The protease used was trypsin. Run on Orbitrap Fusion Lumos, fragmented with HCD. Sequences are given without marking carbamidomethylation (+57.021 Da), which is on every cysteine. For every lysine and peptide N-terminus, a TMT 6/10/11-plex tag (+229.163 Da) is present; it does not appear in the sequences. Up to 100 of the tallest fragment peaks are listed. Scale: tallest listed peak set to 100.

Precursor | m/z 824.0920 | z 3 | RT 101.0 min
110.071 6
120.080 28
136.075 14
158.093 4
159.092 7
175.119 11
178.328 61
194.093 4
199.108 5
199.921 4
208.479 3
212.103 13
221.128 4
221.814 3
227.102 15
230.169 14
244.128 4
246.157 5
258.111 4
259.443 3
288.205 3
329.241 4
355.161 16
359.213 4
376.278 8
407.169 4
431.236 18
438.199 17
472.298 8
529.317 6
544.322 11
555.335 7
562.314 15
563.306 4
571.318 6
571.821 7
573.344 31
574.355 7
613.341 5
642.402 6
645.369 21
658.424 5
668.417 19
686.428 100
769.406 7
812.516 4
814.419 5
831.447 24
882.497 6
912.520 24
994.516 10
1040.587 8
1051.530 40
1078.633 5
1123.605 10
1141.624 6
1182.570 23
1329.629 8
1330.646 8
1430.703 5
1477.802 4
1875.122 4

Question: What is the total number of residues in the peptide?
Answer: It has 19 residues.

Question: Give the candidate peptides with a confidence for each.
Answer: {"ELTLPEQTFMGYWTIGQAR": "99%"}

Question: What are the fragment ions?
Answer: 175.119 = y1 +R, 246.157 = y2 +A, 431.236 = y4 +GQ, 544.322 = y5 +I, 645.369 = y6 +T, 831.447 = y7 +W, 994.516 = y8 +Y, 1051.530 = y9 +G, 1182.570 = y10 +M, 1329.629 = y11 +F, 1430.703 = y12 +T, 359.213 = b1 +E, 472.298 = b2 +L, 573.344 = b3 +T, 686.428 = b4 +L, 912.520 = b6 +PE, 1040.587 = b7 +Q, 1141.624 = b8 +T, 158.093 = y1-NH3, 814.419 = y7-NH3, 555.335 = b3-H2O, 668.417 = b4-H2O, 1123.605 = b8-H2O, 199.108 = internal PE-CO, 227.102 = internal PE, 258.111 = internal EQ, 355.161 = internal PEQ, 407.169 = internal GYW, 120.080 = imm(F), 136.075 = imm(Y), 159.092 = imm(W), 230.169 = intact tag

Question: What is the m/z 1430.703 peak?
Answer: The ion y12 gives the peak at m/z 1430.703; it corresponds to the last 12 residues (TFMGYWTIGQAR), charge 1+.

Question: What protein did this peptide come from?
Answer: von Willebrand factor A domain-containing protein 8 (VWA8, A3KMH1), residues 1039 to 1057.